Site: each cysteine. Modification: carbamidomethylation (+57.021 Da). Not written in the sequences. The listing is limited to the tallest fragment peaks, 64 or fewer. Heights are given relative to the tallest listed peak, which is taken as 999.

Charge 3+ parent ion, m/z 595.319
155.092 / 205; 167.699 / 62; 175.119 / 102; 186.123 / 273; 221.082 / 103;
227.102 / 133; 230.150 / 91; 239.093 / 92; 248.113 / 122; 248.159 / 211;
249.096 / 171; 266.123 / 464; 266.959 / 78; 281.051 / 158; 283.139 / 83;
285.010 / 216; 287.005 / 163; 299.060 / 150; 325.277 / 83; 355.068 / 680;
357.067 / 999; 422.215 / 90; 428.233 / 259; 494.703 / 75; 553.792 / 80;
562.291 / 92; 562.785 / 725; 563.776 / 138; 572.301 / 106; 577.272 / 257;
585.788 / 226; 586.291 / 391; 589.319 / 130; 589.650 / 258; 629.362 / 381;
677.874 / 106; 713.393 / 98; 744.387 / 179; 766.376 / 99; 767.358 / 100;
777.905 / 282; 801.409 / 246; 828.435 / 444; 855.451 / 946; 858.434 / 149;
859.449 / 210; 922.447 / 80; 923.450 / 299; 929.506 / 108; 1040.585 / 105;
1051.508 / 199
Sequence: KTEAAATAGKPEPNAVTK (confidence 99%)
Mods: none; Intensity explained: 35%; Cleavages seen: 10 of 17; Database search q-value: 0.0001; Measured neutral mass: 1782.935 Da; Residues the ladder does not order: T7-A8, P11-E12, P13-V16, T17-K18
Assigned peaks: b2+ 230.150, y2+ 248.159, PNA internal 283.139, y8++ 428.233, b6+ 572.301, parent-H2O+++ 589.319, parent-NH3+++ 589.650, y6+ 629.362, y14++ 677.874, y15++ 713.393, b8+ 744.387, y16++ 777.905, b9+ 801.409, y17++ 828.435, y8+ 855.451, b10+ 929.506, y10+ 1040.585

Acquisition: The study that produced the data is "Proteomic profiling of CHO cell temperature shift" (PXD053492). Taxon: Cricetulus griseus. Experimental condition: strain: CHO-K1 (monoclonal antibody producing); material: cells; medium: SFM-II; treatment: temperature shift to 31 °C. Digest: trypsin. The instrument in this experiment was Orbitrap Eclipse; ions were fragmented by HCD.